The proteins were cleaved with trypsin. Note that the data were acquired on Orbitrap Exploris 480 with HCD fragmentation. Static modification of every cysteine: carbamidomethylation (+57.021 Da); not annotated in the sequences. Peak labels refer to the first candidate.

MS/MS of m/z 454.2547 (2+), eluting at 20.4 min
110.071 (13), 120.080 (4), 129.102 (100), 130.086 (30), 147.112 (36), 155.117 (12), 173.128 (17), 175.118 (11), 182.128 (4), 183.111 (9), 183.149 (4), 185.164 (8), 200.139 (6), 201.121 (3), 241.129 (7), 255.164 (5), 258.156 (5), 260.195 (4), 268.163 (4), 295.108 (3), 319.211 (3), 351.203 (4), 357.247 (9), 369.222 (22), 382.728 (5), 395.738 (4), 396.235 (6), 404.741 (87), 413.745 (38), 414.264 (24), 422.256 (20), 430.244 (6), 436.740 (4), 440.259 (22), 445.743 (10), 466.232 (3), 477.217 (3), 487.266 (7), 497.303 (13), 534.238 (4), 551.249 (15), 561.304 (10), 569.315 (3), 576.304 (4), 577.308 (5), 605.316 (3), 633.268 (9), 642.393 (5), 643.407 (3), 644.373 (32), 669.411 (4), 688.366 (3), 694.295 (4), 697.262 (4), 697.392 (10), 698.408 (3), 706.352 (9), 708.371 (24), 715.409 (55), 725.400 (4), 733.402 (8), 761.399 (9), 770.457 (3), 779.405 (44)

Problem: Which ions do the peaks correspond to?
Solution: 120.08 = imm(F); 129.10 = y1-H2O; 130.09 = y1-NH3; 147.11 = y1; 182.13 = b2-H2O; 183.11 = b2-NH3; 200.14 = b2; 260.20 = y2; 268.16 = int. GPL; 319.21 = a3; 357.25 = y3; 414.26 = y4; 422.26 = precursor-CH4SO(2+); 430.24 = b4-CH4SO; 445.74 = precursor-NH3(2+); 477.22 = b4-NH3; 487.27 = b5-CH4SO; 497.30 = y5-CH4SO; 534.24 = b5-NH3; 561.30 = y5; 644.37 = y6-CH4SO; 708.37 = y6; 715.41 = y7-CH4SO; 733.40 = a7; 761.40 = b7; 779.41 = y7

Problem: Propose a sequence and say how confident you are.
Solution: KAFM(ox)GPLK
Posterior probability: 99%
Runners-up: none

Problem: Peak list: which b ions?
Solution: b2 and b7.

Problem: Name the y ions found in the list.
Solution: y1, y2, y3, y4, y5, y6 and y7.